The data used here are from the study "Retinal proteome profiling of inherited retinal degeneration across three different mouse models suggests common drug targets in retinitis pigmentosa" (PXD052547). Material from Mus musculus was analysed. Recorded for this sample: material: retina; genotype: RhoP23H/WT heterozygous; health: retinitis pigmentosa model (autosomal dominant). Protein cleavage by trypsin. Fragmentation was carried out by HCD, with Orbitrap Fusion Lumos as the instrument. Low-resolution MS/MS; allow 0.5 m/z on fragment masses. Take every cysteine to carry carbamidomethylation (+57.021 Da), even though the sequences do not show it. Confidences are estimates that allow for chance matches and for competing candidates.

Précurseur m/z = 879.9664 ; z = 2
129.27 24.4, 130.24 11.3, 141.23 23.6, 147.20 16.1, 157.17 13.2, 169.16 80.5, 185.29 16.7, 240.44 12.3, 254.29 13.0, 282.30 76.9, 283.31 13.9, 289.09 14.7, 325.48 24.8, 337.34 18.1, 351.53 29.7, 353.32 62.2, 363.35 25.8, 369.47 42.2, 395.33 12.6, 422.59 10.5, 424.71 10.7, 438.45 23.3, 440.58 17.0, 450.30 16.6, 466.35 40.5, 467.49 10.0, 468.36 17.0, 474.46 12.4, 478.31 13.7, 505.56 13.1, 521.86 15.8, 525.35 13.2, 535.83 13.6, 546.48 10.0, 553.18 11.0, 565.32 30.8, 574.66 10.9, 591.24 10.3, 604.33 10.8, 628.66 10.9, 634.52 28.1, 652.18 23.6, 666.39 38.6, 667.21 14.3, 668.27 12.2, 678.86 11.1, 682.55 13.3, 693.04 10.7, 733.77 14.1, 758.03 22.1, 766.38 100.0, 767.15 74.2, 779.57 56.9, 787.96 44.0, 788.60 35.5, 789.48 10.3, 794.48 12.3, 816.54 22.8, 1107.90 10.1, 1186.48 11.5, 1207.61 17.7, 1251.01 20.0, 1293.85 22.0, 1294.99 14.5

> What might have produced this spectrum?
LAPALSVK[Carbamyl]AAQTSDSEK, 0.90

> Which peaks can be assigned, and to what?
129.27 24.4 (y1-H2O), 130.24 11.3 (unknown), 141.23 23.6 (unknown), 147.20 16.1 (y1), 157.17 13.2 (a2), 169.16 80.5 (unknown), 185.29 16.7 (b2), 240.44 12.3 (unknown), 254.29 13.0 (a3), 282.30 76.9 (b3), 283.31 13.9 (unknown), 289.09 14.7 (unknown), 325.48 24.8 (unknown), 337.34 18.1 (unknown), 351.53 29.7 (unknown), 353.32 62.2 (b4), 363.35 25.8 (y3), 369.47 42.2 (unknown), 395.33 12.6 (unknown), 422.59 10.5 (unknown), 424.71 10.7 (unknown), 438.45 23.3 (a5), 440.58 17.0 (unknown), 450.30 16.6 (unknown), 466.35 40.5 (b5), 467.49 10.0 (b5 isotope), 468.36 17.0 (unknown), 474.46 12.4 (unknown), 478.31 13.7 (y4), 505.56 13.1 (unknown), 521.86 15.8 (unknown), 525.35 13.2 (a6), 535.83 13.6 (unknown), 546.48 10.0 (unknown), 553.18 11.0 (unknown), 565.32 30.8 (y5), 574.66 10.9 (unknown), 591.24 10.3 (unknown), 604.33 10.8 (unknown), 628.66 10.9 (unknown), 634.52 28.1 (b7-H2O), 652.18 23.6 (unknown), 666.39 38.6 (y6), 667.21 14.3 (y6 isotope), 668.27 12.2 (unknown), 678.86 11.1 (unknown), 682.55 13.3 (unknown), 693.04 10.7 (unknown), 733.77 14.1 (unknown), 758.03 22.1 (unknown), 766.38 100.0 (unknown), 767.15 74.2 (unknown), 779.57 56.9 (unknown), 787.96 44.0 (y15++), 788.60 35.5 (unknown), 789.48 10.3 (unknown), 794.48 12.3 (y7), 816.54 22.8 (unknown), 1107.90 10.1 (unknown), 1186.48 11.5 (unknown), 1207.61 17.7 (unknown), 1251.01 20.0 (unknown), 1293.85 22.0 (y12), 1294.99 14.5 (y12 isotope)

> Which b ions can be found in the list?
b2, b3, b4 and b5.

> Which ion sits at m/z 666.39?
The signal at m/z 666.39 is annotated y6: the last 6 residues (TSDSEK), charge 1+.

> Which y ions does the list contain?
y1, y3, y4, y5, y6, y7, y12 and y15.